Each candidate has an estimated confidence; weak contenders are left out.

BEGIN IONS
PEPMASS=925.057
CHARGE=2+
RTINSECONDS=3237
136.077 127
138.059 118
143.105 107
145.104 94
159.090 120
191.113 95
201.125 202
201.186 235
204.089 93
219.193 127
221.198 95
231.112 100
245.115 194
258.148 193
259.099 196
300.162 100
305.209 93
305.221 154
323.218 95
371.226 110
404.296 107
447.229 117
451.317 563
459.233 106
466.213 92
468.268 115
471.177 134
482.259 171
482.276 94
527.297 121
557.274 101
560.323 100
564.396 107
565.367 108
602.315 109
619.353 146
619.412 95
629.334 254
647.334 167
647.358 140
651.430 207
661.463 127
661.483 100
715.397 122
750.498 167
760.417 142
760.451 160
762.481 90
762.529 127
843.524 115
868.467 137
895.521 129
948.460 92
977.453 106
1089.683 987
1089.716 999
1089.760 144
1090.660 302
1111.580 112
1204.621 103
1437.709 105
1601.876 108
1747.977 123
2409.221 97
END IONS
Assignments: [(451.317, "y1"), (564.396, "y2"), (651.430, "y3"), (750.498, "y4"), (1089.683, "y7"), (201.125, "b2"), (258.148, "b3"), (371.226, "b4"), (647.334, "b6"), (760.417, "b7"), (482.259, "b5-H2O"), (629.334, "b6-H2O"), (305.209, "tag ion")]
ID: SLGLEFIPLEVSLK[iTRAQ8plex]
P(correct): 95%
Modifications: an iTRAQ 8-plex tag on K14; Theoretical neutral mass: 1848.0915 Da; Observed mass: 1848.099 Da; Order not shown by the fragments: S1-L2, E5-F6, P8-E10

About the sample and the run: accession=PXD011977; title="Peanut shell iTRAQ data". Biological source: Arachis hypogaea. Recorded for this sample: run type: fraction series; material: shell; extract: high-pH reversed-phase peptide fraction; itraq channels: mixed treatment conditions. Digestion of the proteins employed trypsin. MS/MS acquired on TripleTOF 5600.